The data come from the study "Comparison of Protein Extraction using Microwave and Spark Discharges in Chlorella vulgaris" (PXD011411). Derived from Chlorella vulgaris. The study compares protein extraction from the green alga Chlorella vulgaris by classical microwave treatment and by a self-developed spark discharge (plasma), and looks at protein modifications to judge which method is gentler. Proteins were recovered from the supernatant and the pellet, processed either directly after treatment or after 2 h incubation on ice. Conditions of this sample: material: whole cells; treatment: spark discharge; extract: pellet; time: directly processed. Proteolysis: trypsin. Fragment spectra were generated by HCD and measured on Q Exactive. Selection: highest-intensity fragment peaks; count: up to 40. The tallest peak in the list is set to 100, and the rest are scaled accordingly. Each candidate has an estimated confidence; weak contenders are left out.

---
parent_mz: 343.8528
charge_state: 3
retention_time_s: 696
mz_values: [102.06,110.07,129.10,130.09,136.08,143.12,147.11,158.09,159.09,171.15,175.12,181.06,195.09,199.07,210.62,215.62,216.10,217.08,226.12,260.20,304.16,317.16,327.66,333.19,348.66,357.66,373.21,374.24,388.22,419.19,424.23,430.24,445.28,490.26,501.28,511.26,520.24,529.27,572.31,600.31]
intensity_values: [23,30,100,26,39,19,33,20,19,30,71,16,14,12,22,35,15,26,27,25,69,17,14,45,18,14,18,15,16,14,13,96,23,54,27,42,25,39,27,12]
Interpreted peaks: 175.12 y1 | 333.19 y3 | 430.24 y4 | 215.62 y4²⁺ | 501.28 y5 | 529.27 b5 | 600.31 b6 | 158.09 y1-NH3 | 424.23 b4-H2O | 511.26 b5-H2O | 572.31 a6
Candidate: RPTSSAPSAR
Match confidence: 85%
Runners-up: n/a
Monoisotopic mass: 1028.5363 Da
Precursor error: +0.3 ppm
Explained intensity: 36%
Bond coverage: 4 of 9
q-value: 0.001
Stretches of unproven order: R1-S5, S8-A9